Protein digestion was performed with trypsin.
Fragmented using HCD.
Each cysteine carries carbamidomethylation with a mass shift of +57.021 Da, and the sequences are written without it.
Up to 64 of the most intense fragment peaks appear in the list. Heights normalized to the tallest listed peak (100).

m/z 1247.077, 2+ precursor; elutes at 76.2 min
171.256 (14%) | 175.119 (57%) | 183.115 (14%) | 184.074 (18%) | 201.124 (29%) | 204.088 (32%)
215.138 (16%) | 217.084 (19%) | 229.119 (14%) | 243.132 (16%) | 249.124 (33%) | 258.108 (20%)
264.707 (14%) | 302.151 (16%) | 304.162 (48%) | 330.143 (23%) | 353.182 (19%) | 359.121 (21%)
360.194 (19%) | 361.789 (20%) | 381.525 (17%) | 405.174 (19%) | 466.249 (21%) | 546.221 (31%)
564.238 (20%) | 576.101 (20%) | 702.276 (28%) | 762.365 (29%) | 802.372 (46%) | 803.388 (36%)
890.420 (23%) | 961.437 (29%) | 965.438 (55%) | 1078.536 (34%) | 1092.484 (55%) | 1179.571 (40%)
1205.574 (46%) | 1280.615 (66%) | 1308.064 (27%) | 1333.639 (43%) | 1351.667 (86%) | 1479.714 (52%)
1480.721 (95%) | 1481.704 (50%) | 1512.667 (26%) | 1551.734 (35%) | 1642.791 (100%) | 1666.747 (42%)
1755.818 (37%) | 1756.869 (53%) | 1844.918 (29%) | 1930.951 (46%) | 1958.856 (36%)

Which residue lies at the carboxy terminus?
That is arginine (R).

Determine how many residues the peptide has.
Residue count: 21.

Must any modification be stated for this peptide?
No, none.

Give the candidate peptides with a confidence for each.
EFADTSSIYQATTLYSTFYER - 0.99

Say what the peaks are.
175.119 y1, 183.115 int SI-H2O, 201.124 int SI, 215.138 int TL, 217.084 int DT, 249.124 a2, 304.162 y2, 330.143 b3-H2O, 546.221 b5-H2O, 564.238 b5, 802.372 y6, 965.438 y7, 1078.536 y8, 1179.571 y9, 1280.615 y10, 1333.639 y11-H2O, 1351.667 y11, 1479.714 y12, 1642.791 y13